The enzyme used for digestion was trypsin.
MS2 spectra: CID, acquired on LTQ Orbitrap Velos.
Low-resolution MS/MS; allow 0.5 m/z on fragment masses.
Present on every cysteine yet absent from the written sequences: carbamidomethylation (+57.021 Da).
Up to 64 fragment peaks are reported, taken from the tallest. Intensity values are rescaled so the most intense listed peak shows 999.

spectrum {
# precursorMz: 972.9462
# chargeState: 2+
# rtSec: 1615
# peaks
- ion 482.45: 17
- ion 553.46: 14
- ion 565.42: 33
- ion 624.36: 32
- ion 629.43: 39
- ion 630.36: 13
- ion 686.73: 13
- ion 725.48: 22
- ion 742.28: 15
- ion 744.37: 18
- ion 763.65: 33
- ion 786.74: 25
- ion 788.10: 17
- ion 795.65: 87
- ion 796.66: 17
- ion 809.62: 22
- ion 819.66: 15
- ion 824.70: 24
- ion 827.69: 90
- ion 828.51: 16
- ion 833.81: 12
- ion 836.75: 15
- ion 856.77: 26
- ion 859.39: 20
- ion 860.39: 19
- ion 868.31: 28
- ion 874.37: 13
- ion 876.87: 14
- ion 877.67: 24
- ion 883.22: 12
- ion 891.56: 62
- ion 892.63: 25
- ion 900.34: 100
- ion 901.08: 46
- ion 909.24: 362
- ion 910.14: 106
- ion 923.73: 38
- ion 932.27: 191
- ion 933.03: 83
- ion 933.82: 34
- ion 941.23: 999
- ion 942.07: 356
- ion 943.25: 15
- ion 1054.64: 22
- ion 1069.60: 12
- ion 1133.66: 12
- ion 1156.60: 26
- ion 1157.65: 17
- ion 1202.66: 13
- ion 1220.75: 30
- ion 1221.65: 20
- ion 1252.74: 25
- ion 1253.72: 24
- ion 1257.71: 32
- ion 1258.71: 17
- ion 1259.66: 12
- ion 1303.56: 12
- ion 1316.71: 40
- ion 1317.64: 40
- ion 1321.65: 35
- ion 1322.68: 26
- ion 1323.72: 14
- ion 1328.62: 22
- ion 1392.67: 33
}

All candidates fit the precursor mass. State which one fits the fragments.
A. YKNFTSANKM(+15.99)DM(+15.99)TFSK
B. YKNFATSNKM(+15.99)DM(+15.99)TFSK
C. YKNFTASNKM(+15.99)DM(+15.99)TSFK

It's B: YKNFATSNKM(+15.99)DM(+15.99)TFSK. Matching b and y ions: 12 for A, 16 for B and 13 for C.

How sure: confident, 99%
Peaks accounted for: b(5) 624.36 | y(5) 629.43 | y(5) isotope 630.36 | b(6) 725.48 | b(7)-NH3 795.65 | b(7)-NH3 isotope 796.66 | y(14)++ 827.69 | b(15)++ 900.34 | b(9) 1054.64 | y(10) 1220.75 | y(10) isotope 1221.65 | b(11) 1316.71 | b(11) isotope 1317.64 | y(11) 1321.65 | y(11) isotope 1322.68 | y(12) 1392.67